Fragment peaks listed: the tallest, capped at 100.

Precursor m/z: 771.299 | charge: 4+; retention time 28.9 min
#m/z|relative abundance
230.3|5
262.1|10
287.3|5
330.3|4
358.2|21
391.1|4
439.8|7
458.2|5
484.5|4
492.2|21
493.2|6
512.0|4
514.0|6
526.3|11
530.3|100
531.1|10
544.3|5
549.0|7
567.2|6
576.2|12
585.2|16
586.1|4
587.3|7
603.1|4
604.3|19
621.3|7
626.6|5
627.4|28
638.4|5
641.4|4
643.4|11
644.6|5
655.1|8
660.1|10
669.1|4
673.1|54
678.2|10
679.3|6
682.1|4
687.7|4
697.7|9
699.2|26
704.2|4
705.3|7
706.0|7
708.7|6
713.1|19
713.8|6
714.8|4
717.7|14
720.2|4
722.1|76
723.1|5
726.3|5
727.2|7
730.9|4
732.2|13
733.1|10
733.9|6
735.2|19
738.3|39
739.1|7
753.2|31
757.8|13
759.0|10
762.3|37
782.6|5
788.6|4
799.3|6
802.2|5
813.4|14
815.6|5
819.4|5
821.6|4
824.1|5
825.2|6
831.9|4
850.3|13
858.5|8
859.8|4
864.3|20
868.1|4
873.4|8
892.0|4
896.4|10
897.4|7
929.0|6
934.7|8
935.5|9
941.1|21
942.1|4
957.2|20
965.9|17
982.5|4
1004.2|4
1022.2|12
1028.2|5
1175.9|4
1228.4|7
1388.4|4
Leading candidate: [+229.1629]-QPATPTAAES[+79.9663]S[+79.9663]EGEGEEGDDGGETESR - fair; or [+229.1629]-QPATPT[+79.9663]AAES[+79.9663]SEGEGEEGDDGGETESR - speculative; or [+229.1629]-QPATPT[+79.9663]AAESS[+79.9663]EGEGEEGDDGGETESR - speculative
Too few site-determining ions to place the modification firmly.
Source protein: ATPase WRNIP1 (WRNIP1, Q96S55); Protein's organism: Homo sapiens
Ions assigned (best match): 262.1 = y2 | 391.1 = y3 | 492.2 = y4 | 621.3 = y5 | 678.2 = y6 | 735.2 = y7 | 850.3 = y8 | 1022.2 = y10 | 576.2 = y11^2 | 733.9 = y14^2 | 762.3 = y15^2 | 1228.4 = y23^2 | 358.2 = b1 | 526.3 = b3 | 627.4 = b4 | 896.4 = b7 | 873.4 = b14^2 | 753.2 = y15-18^2 | 864.3 = b14-18^2 | 493.2 = y4 13C | 897.4 = b7 13C

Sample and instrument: Material from Homo sapiens was analysed. The protease here was trypsin. Data were collected with CID fragmentation on Orbitrap Fusion Lumos. Fragment m/z values are accurate only to about 0.5.